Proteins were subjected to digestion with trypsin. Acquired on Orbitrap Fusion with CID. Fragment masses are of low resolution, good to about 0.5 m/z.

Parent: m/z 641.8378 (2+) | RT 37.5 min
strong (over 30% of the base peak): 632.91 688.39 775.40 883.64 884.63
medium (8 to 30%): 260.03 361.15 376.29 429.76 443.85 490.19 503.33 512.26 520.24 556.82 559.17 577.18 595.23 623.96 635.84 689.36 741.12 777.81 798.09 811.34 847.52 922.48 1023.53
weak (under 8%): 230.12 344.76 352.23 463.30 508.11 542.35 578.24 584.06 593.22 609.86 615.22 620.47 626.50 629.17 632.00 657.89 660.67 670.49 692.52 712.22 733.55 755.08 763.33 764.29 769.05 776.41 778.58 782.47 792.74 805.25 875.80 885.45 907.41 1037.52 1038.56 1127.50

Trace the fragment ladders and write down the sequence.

The neutral mass calculated from the precursor m/z 641.8378 and charge 2+ is 1281.661 Da.

y series, read from the C-terminus, beginning at water plus a proton (19.018):
y1 376.29: +357.27 = K(+229.16)
y2 463.30: +87.01 = S
y3 520.24: +56.94 = G
y5 688.39: +168.15 = a gap, perhaps A + P
y6 775.40: +87.01 = S
y7 922.48: +147.08 = F
y8 1023.53: +101.05 = T
Taking the last y ion from MH+ leaves 259.14 = a gap, perhaps C(+57.02) + V, or M + Q

Reading from the N-terminal end, the b series starts at a proton (1.007):
b2 260.03: +259.02 = a gap, perhaps C(+57.02) + V, or M + Q
b3 361.15: +101.12 = T
b4 508.11: +146.96 = F
b5 595.23: +87.12 = S
b7 763.33: +168.10 = a gap, perhaps A + P
b9 907.41: +144.08 = a gap, perhaps G + S
End of the b ladder to MH+ - H2O: 357.25 = K(+229.16)

What the steps support is (259.02 Da)TFS(168.10 Da)GSK(tmt); they leave the rest open.

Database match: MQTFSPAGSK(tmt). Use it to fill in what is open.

MQ accounts for the 259.02 gap (calc. 259.099).
PA accounts for the 168.10 gap (calc. 168.090).
Its calculated mass is 1281.659 Da, and the precursor gives 1281.661.

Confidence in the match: secure
Ion assignments:
y1: 376.29
y2: 463.30
y3: 520.24
y5: 688.39
y5^2+: 344.76
y6: 775.40
y7: 922.48
y8: 1023.53
y8^2+: 512.26
b2: 260.03
b3: 361.15
b4: 508.11
b5: 595.23
b7: 763.33
b9: 907.41
b4-18: 490.19
b5-18: 577.18
y3-17 or y8-18^2+: 503.33
precursor-18^2+: 632.91
y5 13C: 689.36
y6 13C: 776.41